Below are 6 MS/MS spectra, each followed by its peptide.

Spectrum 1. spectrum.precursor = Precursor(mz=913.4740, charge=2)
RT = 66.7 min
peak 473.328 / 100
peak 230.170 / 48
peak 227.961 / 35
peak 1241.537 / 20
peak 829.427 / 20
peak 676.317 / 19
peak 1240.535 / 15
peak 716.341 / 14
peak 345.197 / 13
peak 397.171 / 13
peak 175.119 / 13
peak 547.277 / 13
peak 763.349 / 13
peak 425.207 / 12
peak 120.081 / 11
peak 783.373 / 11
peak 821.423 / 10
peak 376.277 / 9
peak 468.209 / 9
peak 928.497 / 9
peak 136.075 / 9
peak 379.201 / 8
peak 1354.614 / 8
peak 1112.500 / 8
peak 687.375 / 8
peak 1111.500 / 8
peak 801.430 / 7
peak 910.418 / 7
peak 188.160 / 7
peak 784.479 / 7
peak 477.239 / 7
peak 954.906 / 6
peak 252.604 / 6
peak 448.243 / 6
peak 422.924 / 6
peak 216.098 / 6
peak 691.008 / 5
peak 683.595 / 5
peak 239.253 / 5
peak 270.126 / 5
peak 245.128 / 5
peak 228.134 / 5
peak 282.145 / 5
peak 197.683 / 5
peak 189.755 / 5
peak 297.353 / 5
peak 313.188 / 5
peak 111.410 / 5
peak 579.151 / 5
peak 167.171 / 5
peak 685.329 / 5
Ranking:
  (+229.16)-DMAESFSNEIPK(+229.16), 99%
Observed mass: 1824.933 Da
Peak labels:
imm(F): 120.081
tag ion: 230.170
b1+: 345.197
y1+: 376.277
a2+: 448.243
y2+: 473.328
b3+: 547.277
b4+: 676.317
b5+: 763.349
b6+: 910.418
b8+: 1111.500
b8+ 13C: 1112.500
b9+: 1240.535
b9+ 13C: 1241.537

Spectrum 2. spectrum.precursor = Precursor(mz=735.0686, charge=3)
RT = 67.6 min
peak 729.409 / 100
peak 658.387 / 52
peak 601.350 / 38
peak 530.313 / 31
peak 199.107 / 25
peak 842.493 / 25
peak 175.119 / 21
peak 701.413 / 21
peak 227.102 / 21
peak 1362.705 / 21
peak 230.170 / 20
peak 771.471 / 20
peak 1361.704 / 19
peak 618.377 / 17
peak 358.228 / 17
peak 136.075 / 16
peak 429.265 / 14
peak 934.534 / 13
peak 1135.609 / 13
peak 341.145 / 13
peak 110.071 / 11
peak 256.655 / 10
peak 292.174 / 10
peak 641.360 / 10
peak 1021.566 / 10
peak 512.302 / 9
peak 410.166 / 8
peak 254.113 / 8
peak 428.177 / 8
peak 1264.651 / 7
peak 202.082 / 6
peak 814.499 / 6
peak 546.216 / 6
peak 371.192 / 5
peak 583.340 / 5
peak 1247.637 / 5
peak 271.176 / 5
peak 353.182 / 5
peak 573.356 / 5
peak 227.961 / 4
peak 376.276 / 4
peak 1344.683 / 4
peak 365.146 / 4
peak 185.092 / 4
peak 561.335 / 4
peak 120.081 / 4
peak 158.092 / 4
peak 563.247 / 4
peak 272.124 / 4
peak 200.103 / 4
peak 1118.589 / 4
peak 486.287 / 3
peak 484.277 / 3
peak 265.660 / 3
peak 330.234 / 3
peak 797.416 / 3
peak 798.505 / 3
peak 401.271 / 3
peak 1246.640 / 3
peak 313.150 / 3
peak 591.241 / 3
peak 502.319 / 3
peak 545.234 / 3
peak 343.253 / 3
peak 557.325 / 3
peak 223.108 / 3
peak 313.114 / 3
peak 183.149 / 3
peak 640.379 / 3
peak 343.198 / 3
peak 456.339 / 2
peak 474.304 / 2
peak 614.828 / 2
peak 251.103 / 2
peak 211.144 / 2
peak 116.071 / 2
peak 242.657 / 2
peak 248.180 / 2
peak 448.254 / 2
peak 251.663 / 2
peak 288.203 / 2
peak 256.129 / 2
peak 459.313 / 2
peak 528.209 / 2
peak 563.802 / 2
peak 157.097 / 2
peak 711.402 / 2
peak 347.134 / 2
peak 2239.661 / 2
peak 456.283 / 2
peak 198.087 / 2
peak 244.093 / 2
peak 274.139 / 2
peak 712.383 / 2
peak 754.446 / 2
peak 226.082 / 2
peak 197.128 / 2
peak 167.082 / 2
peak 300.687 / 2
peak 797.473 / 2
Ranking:
  (+229.16)-QATAQIPENSYLPSSVLR, 99%
Observed mass: 2202.184 Da
Peak labels:
imm(Y): 136.075
int PS-CO: 157.097
y1-NH3+: 158.092
int PS-H2O: 167.082
y1+: 175.119
int IP-CO: 183.149
int PS: 185.092
int PE-CO: 199.107
int AQ: 200.103
int NS: 202.082
int IP: 211.144
int SY-CO: 223.108
int EN-H2O: 226.082
int PE: 227.102
tag ion: 230.170
int EN: 244.093
int SY: 251.103
int PSS-H2O: 254.113
int SSV-H2O: 256.129
y2-NH3+: 271.176
int PSS: 272.124
int SSV: 274.139
y2+: 288.203
a1+: 330.234
int PEN: 341.145
int NSY-H2O: 347.134
b1+: 358.228
int NSY: 365.146
int PSSV: 371.192
a2+: 401.271
int PENS: 428.177
b2+: 429.265
y4+: 474.304
int PSSVL: 484.277
a3+: 502.319
b3-H2O+: 512.302
b3+: 530.313
y5+: 561.335
a4+: 573.356
b4-H2O+: 583.340
int PENSY: 591.241
b4+: 601.350
y6-H2O+: 640.379
y6-NH3+: 641.360
y6+: 658.387
a5+: 701.413
b5-H2O+: 711.402
b5-NH3+: 712.383
b5+: 729.409
y7-NH3+: 754.446
y7+: 771.471
a6+: 814.499
b6+: 842.493
y8+: 934.534
y9+: 1021.566
y10-NH3+: 1118.589
y10+: 1135.609
y11-H2O+: 1246.640
y11+: 1264.651
y12-NH3+: 1344.683
y12+: 1361.704
y12+ 13C: 1362.705

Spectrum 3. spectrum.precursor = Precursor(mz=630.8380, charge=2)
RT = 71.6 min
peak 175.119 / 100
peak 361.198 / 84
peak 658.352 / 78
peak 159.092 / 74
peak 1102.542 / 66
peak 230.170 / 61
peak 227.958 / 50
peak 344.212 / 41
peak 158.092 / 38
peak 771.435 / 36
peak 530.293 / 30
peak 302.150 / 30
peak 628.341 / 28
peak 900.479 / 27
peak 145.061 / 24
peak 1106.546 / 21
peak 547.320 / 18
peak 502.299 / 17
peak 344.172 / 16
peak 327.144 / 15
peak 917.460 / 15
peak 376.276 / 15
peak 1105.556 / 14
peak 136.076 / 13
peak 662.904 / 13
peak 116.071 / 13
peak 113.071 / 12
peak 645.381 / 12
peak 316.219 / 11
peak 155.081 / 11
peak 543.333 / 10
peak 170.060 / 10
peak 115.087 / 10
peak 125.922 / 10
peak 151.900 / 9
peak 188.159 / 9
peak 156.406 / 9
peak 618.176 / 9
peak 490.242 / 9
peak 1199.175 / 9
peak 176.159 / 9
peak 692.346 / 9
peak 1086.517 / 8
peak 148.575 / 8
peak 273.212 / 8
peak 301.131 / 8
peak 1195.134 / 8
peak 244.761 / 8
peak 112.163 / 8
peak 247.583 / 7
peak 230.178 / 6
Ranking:
  (+229.16)-NWQLEWR, 99%
Observed mass: 1259.661 Da
Peak labels:
y1-NH3+: 158.092
imm(W): 159.092
y1+: 175.119
tag ion: 230.170
a1+: 316.219
y2-NH3+: 344.172
b1+: 344.212
y2+: 361.198
y3+: 490.242
a2+: 502.299
b2+: 530.293
b3+: 658.352
b4+: 771.435
b5+: 900.479
y6+: 917.460

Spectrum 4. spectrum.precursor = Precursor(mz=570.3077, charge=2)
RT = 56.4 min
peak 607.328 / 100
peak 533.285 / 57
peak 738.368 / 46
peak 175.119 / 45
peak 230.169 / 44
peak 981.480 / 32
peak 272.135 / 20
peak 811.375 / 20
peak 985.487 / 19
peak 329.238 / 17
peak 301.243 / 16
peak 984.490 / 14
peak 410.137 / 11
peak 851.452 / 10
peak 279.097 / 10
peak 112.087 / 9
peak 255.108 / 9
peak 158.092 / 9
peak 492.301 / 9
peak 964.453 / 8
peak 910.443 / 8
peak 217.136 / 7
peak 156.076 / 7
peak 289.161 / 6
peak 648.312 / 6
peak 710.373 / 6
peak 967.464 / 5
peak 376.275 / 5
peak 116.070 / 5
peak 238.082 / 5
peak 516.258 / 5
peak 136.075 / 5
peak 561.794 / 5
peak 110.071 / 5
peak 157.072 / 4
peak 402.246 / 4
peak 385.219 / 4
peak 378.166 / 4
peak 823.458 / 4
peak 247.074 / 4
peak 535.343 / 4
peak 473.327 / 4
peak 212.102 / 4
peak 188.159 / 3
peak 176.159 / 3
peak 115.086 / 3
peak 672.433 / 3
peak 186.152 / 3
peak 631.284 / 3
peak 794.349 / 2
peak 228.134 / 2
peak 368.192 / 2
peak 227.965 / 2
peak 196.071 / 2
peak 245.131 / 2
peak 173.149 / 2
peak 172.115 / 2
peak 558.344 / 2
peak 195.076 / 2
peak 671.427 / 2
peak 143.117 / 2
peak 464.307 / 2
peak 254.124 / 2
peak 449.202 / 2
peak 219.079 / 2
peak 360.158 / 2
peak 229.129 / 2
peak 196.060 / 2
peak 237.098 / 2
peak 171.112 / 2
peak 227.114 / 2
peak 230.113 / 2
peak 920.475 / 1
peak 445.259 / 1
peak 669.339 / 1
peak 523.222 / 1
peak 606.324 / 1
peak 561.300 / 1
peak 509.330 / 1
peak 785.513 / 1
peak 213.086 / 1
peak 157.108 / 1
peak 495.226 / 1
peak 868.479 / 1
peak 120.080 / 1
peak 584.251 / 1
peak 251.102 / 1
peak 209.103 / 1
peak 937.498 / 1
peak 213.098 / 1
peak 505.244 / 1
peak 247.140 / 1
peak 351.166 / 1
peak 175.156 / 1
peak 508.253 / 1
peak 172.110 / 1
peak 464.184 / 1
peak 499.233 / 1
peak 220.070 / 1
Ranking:
  (+229.16)-VYDMINR, 99%
Observed mass: 1138.601 Da
Peak labels:
imm(R-NH3): 112.087
imm(Y): 136.075
y1-H2O+: 157.108
y1-NH3+: 158.092
y1+: 175.119
int MI-CO: 217.136
int DM-CO: 219.079
int IN: 228.134
tag ion: 230.169
int MI: 245.131
int DM: 247.074
int YD-CO: 251.102
y2-NH3+: 272.135
int YD: 279.097
y2+: 289.161
a1+: 301.243
b1+: 329.238
int DMI: 360.158
y3-NH3+: 385.219
y3+: 402.246
int YDM: 410.137
a2+: 464.307
b2+: 492.301
y4-NH3+: 516.258
int YDMI: 523.222
y4+: 533.285
p-H2O++: 561.300
p-NH3++: 561.794
b3+: 607.328
y5-NH3+: 631.284
y5+: 648.312
a4+: 710.373
b4+: 738.368
y6-NH3+: 794.349
y6+: 811.375
a5+: 823.458
b5+: 851.452

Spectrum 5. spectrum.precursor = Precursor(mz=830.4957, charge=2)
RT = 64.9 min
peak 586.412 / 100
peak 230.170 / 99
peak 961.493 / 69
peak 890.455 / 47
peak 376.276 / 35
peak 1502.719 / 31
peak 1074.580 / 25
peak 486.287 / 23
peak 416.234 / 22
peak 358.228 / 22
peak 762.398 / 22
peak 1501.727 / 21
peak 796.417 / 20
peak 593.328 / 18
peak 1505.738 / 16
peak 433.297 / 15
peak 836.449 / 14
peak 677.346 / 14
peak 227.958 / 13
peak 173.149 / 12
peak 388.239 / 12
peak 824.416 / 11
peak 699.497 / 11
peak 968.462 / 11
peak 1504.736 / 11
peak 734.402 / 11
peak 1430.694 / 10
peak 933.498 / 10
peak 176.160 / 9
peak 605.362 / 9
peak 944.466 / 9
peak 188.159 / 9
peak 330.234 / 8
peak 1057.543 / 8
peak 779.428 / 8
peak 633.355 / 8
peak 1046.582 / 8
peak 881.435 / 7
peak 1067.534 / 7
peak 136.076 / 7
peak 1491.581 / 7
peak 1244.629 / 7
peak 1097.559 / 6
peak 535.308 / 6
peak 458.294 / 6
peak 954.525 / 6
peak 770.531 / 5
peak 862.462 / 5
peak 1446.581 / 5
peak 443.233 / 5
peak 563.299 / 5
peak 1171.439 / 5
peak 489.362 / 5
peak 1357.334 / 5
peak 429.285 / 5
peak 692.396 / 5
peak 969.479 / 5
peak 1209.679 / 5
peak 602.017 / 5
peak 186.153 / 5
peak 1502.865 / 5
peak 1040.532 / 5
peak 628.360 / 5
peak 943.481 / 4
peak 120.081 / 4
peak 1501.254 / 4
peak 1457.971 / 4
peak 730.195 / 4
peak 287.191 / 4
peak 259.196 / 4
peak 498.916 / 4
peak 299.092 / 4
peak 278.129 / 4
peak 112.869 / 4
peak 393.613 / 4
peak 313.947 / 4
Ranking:
  (+229.16)-QQFEQAIPLK(+229.16), 99%
Observed mass: 1658.977 Da
Peak labels:
imm(F): 120.081
tag ion: 230.170
a1+: 330.234
b1+: 358.228
y1+: 376.276
a2+: 458.294
b2+: 486.287
y2+: 489.362
y3+: 586.412
a3+: 605.362
b3+: 633.355
y4+: 699.497
a4+: 734.402
b4+: 762.398
y5+: 770.531
a5+: 862.462
b5+: 890.455
a6+: 933.498
b6-H2O+: 943.481
b6-NH3+: 944.466
b6+: 961.493
a7+: 1046.582
b7-NH3+: 1057.543
b7+: 1074.580

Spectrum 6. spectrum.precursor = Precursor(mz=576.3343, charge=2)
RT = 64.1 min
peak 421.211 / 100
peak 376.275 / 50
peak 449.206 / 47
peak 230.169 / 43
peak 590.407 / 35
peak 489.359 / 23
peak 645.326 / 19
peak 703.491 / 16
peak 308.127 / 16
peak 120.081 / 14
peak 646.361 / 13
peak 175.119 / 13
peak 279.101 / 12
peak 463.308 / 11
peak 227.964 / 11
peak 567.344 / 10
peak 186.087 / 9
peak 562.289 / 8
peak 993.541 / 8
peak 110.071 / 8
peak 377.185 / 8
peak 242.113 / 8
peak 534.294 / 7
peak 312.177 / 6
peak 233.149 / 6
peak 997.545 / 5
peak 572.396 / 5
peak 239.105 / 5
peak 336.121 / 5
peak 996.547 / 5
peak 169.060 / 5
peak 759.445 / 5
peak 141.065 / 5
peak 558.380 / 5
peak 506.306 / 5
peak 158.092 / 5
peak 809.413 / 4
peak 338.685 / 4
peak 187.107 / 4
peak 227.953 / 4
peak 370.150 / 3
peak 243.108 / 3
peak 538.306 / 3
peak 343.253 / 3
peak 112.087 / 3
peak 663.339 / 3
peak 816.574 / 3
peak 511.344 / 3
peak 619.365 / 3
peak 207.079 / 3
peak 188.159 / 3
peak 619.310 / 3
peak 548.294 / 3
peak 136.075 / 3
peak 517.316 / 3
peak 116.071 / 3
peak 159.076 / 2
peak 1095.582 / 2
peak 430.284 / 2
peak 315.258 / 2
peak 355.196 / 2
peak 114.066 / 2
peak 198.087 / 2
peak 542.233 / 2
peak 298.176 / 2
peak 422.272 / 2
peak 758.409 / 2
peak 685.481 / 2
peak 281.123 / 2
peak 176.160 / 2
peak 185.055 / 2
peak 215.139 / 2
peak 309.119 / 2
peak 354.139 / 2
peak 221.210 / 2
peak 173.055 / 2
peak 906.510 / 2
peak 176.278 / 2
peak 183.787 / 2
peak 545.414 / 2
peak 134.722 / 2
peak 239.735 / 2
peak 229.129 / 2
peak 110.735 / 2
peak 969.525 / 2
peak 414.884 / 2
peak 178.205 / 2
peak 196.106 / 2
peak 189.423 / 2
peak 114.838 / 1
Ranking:
  (+229.16)-ISSELFAR, 90%
Observed mass: 1150.654 Da
Peak labels:
imm(R-NH3): 112.087
imm(F): 120.081
y1-NH3+: 158.092
y1+: 175.119
y2-NH3+: 229.129
tag ion: 230.169
a1+: 315.258
b1+: 343.253
b2+: 430.284
y4+: 506.306
b3+: 517.316
b4+: 646.361
b5+: 759.445
y7+: 809.413
b6+: 906.510

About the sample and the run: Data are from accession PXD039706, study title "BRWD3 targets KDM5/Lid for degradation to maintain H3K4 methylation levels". In terms of species, the sample is from Drosophila melanogaster. The study asks how the Cul4-DDB1 substrate receptor BRWD3 controls H3K4 methylation in Drosophila. Anti-HA immunoprecipitates from embryos expressing BRWD3-HA and from Oregon-R control embryos (three biological replicates each) were TMT-labelled, pooled and analysed together to find BRWD3 interactors. Sample conditions: material: embryos; time: 18-24 h after egg laying; extract: anti-HA immunoprecipitation; mixed conditions: BRWD3-HA IP and Oregon-R control IP, 3 replicates each. Peptides were generated by digestion with trypsin. The measurements used Orbitrap Fusion as the mass spectrometer and HCD for fragmentation.